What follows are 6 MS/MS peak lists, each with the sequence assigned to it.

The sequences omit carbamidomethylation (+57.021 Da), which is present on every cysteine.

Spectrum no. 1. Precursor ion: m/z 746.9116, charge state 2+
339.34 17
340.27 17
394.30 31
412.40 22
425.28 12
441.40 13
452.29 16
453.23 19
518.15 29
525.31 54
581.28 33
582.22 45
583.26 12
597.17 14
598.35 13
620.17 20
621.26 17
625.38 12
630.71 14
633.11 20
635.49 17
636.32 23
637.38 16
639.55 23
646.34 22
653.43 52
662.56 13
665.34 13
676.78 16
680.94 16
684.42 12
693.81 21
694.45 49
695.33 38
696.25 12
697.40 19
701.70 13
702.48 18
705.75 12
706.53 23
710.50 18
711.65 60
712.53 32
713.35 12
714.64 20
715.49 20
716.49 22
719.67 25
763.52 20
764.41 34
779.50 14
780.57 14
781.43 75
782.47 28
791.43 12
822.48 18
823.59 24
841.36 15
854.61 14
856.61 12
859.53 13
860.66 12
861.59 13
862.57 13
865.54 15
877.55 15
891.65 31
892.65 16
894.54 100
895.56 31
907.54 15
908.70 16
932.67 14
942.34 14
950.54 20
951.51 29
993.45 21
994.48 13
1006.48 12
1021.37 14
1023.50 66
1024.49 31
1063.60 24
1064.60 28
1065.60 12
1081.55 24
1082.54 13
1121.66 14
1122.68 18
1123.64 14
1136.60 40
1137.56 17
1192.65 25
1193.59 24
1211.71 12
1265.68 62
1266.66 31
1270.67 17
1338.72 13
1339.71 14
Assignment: QVELELQQIEQK(+8)
How sure: confident, 99%
Alternative assignments: -
Modified residues: a heavy SILAC label on K12; Molecular formula: C58[13C]6H109N15[15N]2O23; Protein: Vacuolar protein sorting-associated protein 52 homolog (VPS52, Q8N1B4)
Ion assignments:
m/z 894.54: y7
m/z 781.43: y6
m/z 1023.50: y8
m/z 1265.68: y10
m/z 525.31: y4
m/z 653.43: y5
m/z 582.22: b5-NH3
m/z 1136.60: y9
m/z 581.28: b5-H2O
m/z 1266.66: y10 M+1
m/z 1024.49: y8 M+1
m/z 895.56: y7 M+1
m/z 951.51: b8-NH3
m/z 1064.60: b9-NH3
m/z 782.47: y6 M+1
m/z 1192.65: b10-H2O
m/z 1063.60: b9-H2O
m/z 1081.55: b9
m/z 636.32: y5-NH3
m/z 453.23: b4-NH3
m/z 822.48: b7-H2O
m/z 1137.56: y9 M+1
m/z 452.29: b4-H2O
m/z 1339.71: b11 M+1
m/z 1338.72: b11
m/z 1082.54: b9 M+1
m/z 1065.60: b9-NH3 M+1
m/z 583.26: b5-NH3 M+1

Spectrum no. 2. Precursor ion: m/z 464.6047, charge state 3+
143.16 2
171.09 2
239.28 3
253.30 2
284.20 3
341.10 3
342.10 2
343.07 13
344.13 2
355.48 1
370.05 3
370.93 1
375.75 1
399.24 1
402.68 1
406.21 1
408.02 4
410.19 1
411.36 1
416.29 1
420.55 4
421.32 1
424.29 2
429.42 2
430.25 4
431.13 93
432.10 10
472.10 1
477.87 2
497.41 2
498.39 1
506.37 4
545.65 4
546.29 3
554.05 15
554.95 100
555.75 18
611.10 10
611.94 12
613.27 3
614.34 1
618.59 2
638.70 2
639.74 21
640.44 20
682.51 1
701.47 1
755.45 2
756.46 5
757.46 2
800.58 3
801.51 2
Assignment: LGLPGDEVDNK(+4)VK(+4)
How sure: confident, 99%
Alternative assignments: -
Modified residues: a SILAC label on K11 and a SILAC label on K13; Molecular formula: C60H94[2H]8N16O21; Protein: DNA-dependent protein kinase catalytic subunit (PRKDC, P78527)
Ion assignments:
m/z 554.95: y10++
m/z 639.74: y12++
m/z 611.10: y11++ or y5
m/z 408.02: y11+++
m/z 420.55: y7++
m/z 284.20: b3
m/z 171.09: b2

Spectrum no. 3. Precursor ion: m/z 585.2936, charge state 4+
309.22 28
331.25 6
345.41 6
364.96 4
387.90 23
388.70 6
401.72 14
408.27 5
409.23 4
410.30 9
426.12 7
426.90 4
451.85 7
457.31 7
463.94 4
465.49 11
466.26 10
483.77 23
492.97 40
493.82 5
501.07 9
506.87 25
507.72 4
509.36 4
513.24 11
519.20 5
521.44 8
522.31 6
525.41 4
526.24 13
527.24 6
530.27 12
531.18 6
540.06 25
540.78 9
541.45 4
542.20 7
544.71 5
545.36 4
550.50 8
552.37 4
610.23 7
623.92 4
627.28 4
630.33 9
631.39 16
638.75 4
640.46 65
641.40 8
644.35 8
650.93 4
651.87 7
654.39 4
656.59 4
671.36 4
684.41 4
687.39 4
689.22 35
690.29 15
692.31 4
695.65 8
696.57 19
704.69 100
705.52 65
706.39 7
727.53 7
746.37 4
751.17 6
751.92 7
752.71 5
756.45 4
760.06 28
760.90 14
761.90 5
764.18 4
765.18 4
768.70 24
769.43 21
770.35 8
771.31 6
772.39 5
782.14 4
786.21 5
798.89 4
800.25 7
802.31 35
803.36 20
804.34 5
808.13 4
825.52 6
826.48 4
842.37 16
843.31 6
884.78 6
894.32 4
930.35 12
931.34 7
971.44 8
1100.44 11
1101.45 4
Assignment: CLHMFLQEEAIDR(+10)NYVPGK(+8)
How sure: confident, 99%
Alternative assignments: -
Modified residues: a heavy SILAC label on R13 and a heavy SILAC label on K19; Molecular formula: C90[13C]12H158N22[15N]6O30S2; Protein: Sorting nexin-12 (SNX12, Q9UMY4)
Ion assignments:
m/z 704.69: y12++
m/z 640.46: y11++
m/z 802.31: b6
m/z 689.22: b5
m/z 760.06: y13-H2O++
m/z 309.22: y3
m/z 540.06: y9++
m/z 768.70: y13++
m/z 483.77: y8++
m/z 803.36: b6 M+1
m/z 631.39: y11-H2O++
m/z 690.29: b5 M+1
m/z 401.72: b6++
m/z 930.35: b7
m/z 530.27: b8++
m/z 513.24: y13+++
m/z 630.33: b10++
m/z 644.35: b15+++
m/z 931.34: b7 M+1
m/z 542.20: b4
m/z 408.27: y4

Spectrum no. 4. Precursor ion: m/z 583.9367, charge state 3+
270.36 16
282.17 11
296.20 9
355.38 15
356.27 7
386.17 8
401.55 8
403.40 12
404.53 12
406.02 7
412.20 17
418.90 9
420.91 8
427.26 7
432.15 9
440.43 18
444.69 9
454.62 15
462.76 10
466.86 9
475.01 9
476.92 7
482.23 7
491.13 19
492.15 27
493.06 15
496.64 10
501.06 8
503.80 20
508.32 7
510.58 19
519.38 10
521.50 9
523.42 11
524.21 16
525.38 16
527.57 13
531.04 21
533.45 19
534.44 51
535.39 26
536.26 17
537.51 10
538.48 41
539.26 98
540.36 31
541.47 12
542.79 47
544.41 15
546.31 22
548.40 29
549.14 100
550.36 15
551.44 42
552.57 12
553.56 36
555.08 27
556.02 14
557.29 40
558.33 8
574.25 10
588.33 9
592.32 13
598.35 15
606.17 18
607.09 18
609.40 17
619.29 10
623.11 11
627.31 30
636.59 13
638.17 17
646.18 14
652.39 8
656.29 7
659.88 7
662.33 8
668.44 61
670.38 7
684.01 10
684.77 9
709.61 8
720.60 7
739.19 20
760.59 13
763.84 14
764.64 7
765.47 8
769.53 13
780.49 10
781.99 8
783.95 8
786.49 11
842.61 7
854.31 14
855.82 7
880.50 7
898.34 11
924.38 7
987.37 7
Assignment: SHATTEPEQTEPEQR(+10)
How sure: confident, 99%
Alternative assignments: -
Modified residues: a heavy SILAC label on R15; Molecular formula: C64[13C]6H110N18[15N]4O30; Protein: Microtubule-associated protein 1A (MAP1A, P78559)
Ion assignments:
m/z 539.26: y4
m/z 668.44: y5
m/z 540.36: y4 M+1
m/z 627.31: b6
m/z 769.53: y6
m/z 296.20: b3
m/z 427.26: b8++

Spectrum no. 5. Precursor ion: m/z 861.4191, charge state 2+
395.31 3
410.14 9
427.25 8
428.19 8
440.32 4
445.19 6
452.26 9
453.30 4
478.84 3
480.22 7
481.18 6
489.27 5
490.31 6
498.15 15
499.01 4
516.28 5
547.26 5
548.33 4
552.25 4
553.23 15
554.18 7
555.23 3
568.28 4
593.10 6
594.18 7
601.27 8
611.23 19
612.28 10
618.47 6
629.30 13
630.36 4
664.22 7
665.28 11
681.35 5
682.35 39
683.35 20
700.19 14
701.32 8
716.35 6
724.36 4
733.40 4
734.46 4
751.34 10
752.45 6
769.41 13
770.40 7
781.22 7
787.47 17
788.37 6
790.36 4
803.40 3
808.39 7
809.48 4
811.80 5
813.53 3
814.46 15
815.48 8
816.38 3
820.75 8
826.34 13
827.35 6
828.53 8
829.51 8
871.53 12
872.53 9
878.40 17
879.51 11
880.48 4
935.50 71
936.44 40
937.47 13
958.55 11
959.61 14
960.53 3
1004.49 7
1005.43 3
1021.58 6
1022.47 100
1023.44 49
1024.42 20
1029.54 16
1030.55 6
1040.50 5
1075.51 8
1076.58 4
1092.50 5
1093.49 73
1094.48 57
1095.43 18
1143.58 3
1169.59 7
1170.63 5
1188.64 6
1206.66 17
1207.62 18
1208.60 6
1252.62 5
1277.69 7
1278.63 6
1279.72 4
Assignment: SGQGDALASGPVETGPM(ox)K(+4)
How sure: confident, 99%
Alternative assignments: -
Modified residues: oxidation on M17 and a SILAC label on K18; Molecular formula: C70H112[2H]4N20O28S; Protein: Serine/threonine-protein kinase mTOR (MTOR, P42345)
Ion assignments:
m/z 1022.47: y10
m/z 1093.49: y11
m/z 935.50: y9
m/z 1094.48: y11 M+1
m/z 1023.44: y10 M+1
m/z 936.44: y9 M+1
m/z 682.35: y6
m/z 611.23: b7-H2O
m/z 787.47: b9
m/z 1206.66: y12
m/z 878.40: y8
m/z 553.23: y5
m/z 498.15: b6-H2O
m/z 700.19: b8
m/z 629.30: b7
m/z 826.34: b10-H2O
m/z 769.41: b9-H2O
m/z 665.28: y6-NH3
m/z 879.51: y8 M+1
m/z 452.26: y4
m/z 427.25: b5-H2O
m/z 601.27: a7
m/z 1075.51: y11-H2O
m/z 701.32: b8 M+1
m/z 1004.49: y10-H2O
m/z 1169.59: b13
m/z 1277.69: y13
m/z 554.18: y5 M+1
m/z 1278.63: y13 M+1
m/z 445.19: b5
m/z 788.37: b9 M+1
m/z 1188.64: y12-H2O
m/z 1170.63: b13 M+1
m/z 1040.50: b12
m/z 1252.62: b14-H2O
m/z 516.28: b6
m/z 499.01: b6-H2O M+1
m/z 630.36: b7 M+1
m/z 395.31: y3

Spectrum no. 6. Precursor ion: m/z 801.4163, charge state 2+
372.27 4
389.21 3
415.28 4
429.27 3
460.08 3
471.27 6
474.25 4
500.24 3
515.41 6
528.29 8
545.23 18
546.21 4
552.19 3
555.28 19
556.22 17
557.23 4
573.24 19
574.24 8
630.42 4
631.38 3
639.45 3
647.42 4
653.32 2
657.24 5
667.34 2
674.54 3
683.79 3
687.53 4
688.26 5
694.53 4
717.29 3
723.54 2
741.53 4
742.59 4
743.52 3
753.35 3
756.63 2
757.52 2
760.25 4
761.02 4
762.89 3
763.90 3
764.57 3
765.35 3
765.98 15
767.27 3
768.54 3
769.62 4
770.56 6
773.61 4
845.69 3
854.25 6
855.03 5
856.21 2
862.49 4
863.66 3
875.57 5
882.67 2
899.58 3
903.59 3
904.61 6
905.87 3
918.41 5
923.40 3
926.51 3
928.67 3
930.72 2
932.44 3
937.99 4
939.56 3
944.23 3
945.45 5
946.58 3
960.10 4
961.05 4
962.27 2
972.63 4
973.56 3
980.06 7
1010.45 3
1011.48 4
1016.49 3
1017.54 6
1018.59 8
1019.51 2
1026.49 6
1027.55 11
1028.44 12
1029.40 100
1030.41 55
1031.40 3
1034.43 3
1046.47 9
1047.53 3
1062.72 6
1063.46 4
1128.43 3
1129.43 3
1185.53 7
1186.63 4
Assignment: GVLFGVPGAFTPGCSK(+8)
How sure: confident, 99%
Alternative assignments: -
Modified residues: a heavy SILAC label on K16; Molecular formula: C67[13C]6H112N16[15N]2O20S; Protein: Peroxiredoxin-5, mitochondrial (PRDX5, P30044)
Ion assignments:
m/z 1029.40: y10
m/z 1030.41: y10 M+1
m/z 573.24: b6
m/z 555.28: b6-H2O
m/z 545.23: a6
m/z 556.22: y5
m/z 1028.44: b11-H2O
m/z 1046.47: b11
m/z 574.24: b6 M+1
m/z 1185.53: y12
m/z 657.24: y6
m/z 945.45: b10
m/z 1186.63: y12 M+1
m/z 474.25: b5
m/z 557.23: y5 M+1
m/z 1047.53: b11 M+1
m/z 389.21: a4
m/z 946.58: b10 M+1
m/z 932.44: y9

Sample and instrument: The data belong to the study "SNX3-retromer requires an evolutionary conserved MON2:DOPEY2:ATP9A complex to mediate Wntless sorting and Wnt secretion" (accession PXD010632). The sample comes from Homo sapiens. SILAC-labelled (light/medium/heavy) RPE-1 cells lysed in NP40 buffer; GFP nanotrap immunoisolation; pooled beads eluted in LDS buffer; SDS-PAGE separation; LC-MS/MS on LTQ Orbitrap Velos. Conditions of this sample: strain: RPE-1; material: cell lysate; extract: GFP nanotrap immunoprecipitation; silac channels: GFP (light), GFP-SNX3 (medium), GFP-SNX12 (heavy). Cleavage enzyme: trypsin. MS2 spectra: CID, acquired on LTQ Orbitrap Velos. MS2 resolution: low (0.5 m/z tolerance).